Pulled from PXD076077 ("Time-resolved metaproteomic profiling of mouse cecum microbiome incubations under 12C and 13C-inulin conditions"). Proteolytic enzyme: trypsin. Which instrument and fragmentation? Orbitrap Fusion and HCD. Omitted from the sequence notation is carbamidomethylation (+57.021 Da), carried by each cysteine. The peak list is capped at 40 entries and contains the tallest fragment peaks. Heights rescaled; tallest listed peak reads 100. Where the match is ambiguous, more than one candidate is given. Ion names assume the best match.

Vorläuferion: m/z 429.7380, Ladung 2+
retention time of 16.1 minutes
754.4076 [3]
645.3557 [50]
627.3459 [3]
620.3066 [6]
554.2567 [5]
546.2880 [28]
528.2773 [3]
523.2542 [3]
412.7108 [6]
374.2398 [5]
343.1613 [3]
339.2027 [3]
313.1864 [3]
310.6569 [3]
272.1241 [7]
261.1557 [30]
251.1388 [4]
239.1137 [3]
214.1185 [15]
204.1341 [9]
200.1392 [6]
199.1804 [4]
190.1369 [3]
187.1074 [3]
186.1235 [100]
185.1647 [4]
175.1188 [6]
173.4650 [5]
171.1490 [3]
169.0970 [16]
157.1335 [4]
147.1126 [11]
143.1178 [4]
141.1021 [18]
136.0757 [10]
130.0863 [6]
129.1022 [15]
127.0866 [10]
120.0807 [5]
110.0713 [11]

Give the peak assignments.
129.1022 y1-H2O
130.0863 y1-NH3
147.1126 y1
186.1235 a2
187.1074 y2-NH3
204.1341 y2
214.1185 b2
261.1557 y3
272.1241 int. VDG
313.1864 b3
343.1613 int. DGLG
374.2398 y4
528.2773 y6-H2O
546.2880 y6
627.3459 y7-H2O
645.3557 y7

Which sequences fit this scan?
NVVDGLGGK (0.99)

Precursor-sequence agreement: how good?
The calculated m/z comes out at 429.7376, for an error of +0.9 ppm.

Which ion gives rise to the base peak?
At m/z 186.1235 the ion is a2, which denotes the first 2 residues (NV), charge 1+, minus CO.

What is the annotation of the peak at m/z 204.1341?
mz=204.1341; ion=y2; description=the last 2 residues (GK), charge 1+